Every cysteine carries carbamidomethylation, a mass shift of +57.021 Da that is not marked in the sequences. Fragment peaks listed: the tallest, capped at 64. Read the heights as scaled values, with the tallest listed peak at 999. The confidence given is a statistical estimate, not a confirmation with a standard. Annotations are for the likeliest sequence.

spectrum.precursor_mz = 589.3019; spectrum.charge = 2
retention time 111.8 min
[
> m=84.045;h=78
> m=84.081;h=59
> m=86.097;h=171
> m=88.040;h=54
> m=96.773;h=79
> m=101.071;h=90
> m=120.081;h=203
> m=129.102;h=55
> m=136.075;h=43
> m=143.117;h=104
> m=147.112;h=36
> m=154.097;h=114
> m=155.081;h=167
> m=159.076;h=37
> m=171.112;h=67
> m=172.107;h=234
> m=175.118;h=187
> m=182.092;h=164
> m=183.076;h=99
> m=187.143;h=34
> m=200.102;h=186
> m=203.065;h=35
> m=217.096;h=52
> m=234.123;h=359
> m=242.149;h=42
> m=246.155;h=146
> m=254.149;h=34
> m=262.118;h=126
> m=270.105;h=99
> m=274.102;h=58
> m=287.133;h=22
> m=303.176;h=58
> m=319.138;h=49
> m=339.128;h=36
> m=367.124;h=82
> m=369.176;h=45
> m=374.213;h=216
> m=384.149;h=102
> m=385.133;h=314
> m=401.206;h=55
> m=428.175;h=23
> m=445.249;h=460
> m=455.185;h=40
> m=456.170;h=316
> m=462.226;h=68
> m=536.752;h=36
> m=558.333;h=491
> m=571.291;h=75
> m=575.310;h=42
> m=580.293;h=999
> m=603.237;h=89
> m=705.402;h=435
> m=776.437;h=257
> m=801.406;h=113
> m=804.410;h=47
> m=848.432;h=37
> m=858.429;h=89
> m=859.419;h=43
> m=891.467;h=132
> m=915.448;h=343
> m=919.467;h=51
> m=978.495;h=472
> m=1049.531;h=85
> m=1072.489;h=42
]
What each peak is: 84.045 [imm Q-NH3]; 86.097 [imm L/I]; 88.040 [imm D]; 101.071 [a1]; 120.081 [imm F]; 159.076 [internal-AS]; 172.107 [a2]; 175.118 [y1]; 182.092 [b2-H2O]; 183.076 [b2-NH3]; 200.102 [b2]; 203.065 [internal-SD]; 270.105 [b3-NH3]; 274.102 [internal-ASD]; 287.133 [b3]; 303.176 [y2]; 374.213 [y3]; 384.149 [b4-H2O]; 385.133 [b4-NH3]; 445.249 [y4]; 455.185 [b5-H2O]; 456.170 [b5-NH3]; 558.333 [y5]; 580.293 [precursor-H2O++]; 603.237 [b6-NH3]; 705.402 [y6]; 776.437 [y7]; 891.467 [y8]; 978.495 [y9]; 1049.531 [y10]
Interpretation: QASDAFLAAQR [confident]
Modified residues: none
Observed mass: 1176.589 Da
Order taken from the database: none

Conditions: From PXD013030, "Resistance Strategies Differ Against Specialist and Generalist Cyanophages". Sample conditions: organism: Synechococcus; treatment: cyanophage infection. Protease for the digest: trypsin. The mass spectrometer used was Q Exactive, with HCD as the fragmentation method.